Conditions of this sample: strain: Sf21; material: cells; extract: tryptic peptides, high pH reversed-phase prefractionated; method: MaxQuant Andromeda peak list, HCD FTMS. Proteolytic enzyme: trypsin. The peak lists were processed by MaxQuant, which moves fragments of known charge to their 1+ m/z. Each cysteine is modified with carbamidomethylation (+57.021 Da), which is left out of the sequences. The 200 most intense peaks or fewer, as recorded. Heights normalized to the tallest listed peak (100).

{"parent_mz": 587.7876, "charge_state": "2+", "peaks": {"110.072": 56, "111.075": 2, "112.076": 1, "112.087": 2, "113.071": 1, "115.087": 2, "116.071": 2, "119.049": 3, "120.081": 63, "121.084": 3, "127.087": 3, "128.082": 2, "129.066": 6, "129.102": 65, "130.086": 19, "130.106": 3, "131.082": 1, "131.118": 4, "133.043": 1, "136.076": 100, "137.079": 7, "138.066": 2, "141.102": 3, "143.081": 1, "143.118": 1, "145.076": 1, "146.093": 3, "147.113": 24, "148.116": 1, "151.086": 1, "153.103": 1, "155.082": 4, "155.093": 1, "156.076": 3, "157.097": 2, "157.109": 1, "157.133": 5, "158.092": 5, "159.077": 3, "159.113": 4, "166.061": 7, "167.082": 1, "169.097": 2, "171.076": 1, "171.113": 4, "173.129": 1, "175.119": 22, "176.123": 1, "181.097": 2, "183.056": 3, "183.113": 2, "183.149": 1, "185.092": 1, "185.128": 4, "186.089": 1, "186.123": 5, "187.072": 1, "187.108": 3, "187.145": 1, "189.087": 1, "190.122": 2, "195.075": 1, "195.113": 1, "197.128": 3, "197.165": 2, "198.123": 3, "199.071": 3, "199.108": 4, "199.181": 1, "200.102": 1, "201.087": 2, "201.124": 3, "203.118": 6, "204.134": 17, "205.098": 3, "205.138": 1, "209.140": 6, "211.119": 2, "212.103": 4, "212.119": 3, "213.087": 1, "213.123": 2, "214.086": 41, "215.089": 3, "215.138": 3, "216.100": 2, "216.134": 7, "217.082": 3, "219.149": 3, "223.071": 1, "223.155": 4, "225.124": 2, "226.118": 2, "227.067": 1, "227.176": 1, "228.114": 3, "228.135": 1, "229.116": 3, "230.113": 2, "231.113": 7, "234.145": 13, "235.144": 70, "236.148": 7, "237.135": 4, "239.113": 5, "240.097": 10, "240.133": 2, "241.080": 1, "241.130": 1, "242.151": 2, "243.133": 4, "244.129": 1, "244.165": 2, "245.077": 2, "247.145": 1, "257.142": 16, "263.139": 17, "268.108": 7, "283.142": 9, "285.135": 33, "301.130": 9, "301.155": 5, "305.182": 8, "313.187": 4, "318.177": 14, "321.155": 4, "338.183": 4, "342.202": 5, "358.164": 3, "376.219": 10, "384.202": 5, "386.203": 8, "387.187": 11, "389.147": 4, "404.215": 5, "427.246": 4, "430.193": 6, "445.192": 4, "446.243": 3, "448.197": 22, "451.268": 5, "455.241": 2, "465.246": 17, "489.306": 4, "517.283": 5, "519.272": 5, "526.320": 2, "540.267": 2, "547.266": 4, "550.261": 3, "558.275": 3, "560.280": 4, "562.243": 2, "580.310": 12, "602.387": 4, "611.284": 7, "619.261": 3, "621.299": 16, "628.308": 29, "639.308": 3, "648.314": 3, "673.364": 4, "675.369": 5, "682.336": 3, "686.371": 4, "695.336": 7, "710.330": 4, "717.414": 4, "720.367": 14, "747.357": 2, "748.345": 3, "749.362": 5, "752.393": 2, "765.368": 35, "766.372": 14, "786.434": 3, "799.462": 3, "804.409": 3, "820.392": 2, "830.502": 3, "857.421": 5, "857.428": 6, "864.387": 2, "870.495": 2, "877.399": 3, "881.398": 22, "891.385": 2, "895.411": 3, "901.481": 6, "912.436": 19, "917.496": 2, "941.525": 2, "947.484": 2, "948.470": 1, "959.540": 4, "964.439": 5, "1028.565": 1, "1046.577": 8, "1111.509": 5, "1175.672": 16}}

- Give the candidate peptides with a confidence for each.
    YVFHYFNGK (confidence 0.99)

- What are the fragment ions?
  * 110.072 = imm H
* 111.075 = imm H M+1
* 120.081 = imm F
* 121.084 = imm F M+1
* 129.102 = y1-H2O
* 130.086 = y1-NH3
* 130.106 = y1-H2O M+1
* 136.076 = imm Y
* 137.079 = imm Y M+1
* 147.113 = y1
* 148.116 = y1 M+1
* 186.123 = y2-H2O
* 187.108 = y2-NH3
* 204.134 = y2
* 205.138 = y2 M+1
* 219.149 = internal-VF-CO
* 235.144 = a2
* 236.148 = a2 M+1
* 247.145 = internal-VF
* 257.142 = internal-FH-CO
* 263.139 = b2
* 285.135 = internal-FH
* 301.130 = internal-HY
* 318.177 = y3
* 384.202 = internal-VFH
* 448.197 = internal-FHY
* 465.246 = y4
* 519.272 = a4
* 547.266 = b4
* 562.243 = internal-HYFN
* 611.284 = y5-NH3
* 628.308 = y5
* 682.336 = a5
* 710.330 = b5
* 748.345 = y6-NH3
* 765.368 = y6
* 766.372 = y6 M+1
* 895.411 = y7-NH3
* 912.436 = y7

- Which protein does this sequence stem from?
  glutathione transferase (LOC118271777, A0A9R0EU97, Spodoptera frugiperda), residues 11 to 19 (not unique: other genes encoding it, 3).

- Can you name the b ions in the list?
  b2, b4 and b5.